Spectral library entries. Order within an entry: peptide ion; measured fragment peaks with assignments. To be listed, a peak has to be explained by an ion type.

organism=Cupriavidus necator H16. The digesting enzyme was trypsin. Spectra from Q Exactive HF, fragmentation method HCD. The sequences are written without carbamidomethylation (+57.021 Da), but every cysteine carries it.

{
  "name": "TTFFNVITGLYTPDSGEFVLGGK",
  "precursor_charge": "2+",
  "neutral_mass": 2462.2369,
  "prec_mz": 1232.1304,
  "m_z": [185.092, 204.134, 214.119, 261.156, 262.118, 332.160, 350.171, 361.187, 374.240, 409.187, 473.308, 486.184, 497.237, 508.255, 510.234, 593.272, 594.254, 611.282, 620.377, 633.252, 682.354, 692.340, 693.325, 710.350, 806.438, 823.434, 893.473, 963.495, 981.504, 1008.501, 1076.578, 1087.548, 1094.589, 1105.553, 1206.601, 1369.665, 1482.743, 1539.770, 1622.804, 1640.818, 1735.897, 1753.903, 1852.974, 1967.010],
  "y": [5, 5, 6, 21, 9, 20, 8, 10, 25, 12, 12, 6, 5, 10, 6, 9, 10, 11, 16, 7, 7, 16, 18, 35, 11, 9, 27, 7, 7, 5, 6, 5, 6, 100, 55, 62, 18, 51, 5, 69, 6, 46, 8, 5],
  "label": ["b2-H2O", "y2", "int. NV", "y3", "int. FN", "b3-H2O", "b3", "int. FNV", "y4", "int. FFN", "y5", "int. PDSGE", "b4", "int. FFNV", "int. TFFN", "b5-H2O", "b5-NH3", "b5", "y6", "int. PDSGEF", "a6", "b6-H2O", "b6-NH3", "b6", "y8", "b7", "y9", "b9-H2O", "b9", "y10", "b10-H2O", "y11-H2O", "b10", "y11", "y12", "y13", "y14", "y15", "y16-H2O", "y16", "y17-H2O", "y17", "y18", "y19"]
}
Reliability: 0.99

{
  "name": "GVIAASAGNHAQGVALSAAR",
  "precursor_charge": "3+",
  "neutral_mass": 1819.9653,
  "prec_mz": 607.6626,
  "m_z": [129.102, 131.082, 157.097, 157.134, 159.076, 175.119, 185.129, 228.134, 256.166, 270.181, 313.223, 341.219, 380.168, 384.260, 404.225, 412.256, 517.309, 540.799, 588.347, 597.821, 617.819, 626.332, 661.850, 696.364, 696.857, 705.366, 731.879, 732.376, 740.884, 744.437, 767.398, 767.893, 776.403, 824.436, 832.945, 872.495, 943.533, 1080.590, 1251.654],
  "y": [37, 5, 17, 16, 5, 10, 19, 4, 3, 39, 5, 13, 4, 6, 11, 5, 8, 13, 20, 5, 4, 15, 25, 4, 11, 65, 11, 19, 87, 25, 10, 21, 100, 4, 20, 28, 32, 8, 4],
  "label": ["a2", "int. AS-CO", "b2", "int. IA-CO", "int. AS", "y1", "int. IA", "int. GVA", "int. IAA", "b3", "a4", "b4", "int. AGNH", "a5", "y4", "b5", "y5", "y11++", "y6", "y12++", "y13-NH3++", "y13++", "y14++", "y15-H2O++", "y15-NH3++", "y15++", "y16-H2O++", "y16-NH3++", "y16++", "y8", "y17-H2O++", "y17-NH3++", "y17++", "y18-NH3++", "y18++", "y9", "y10", "y11", "y13"]
}
Reliability: 0.99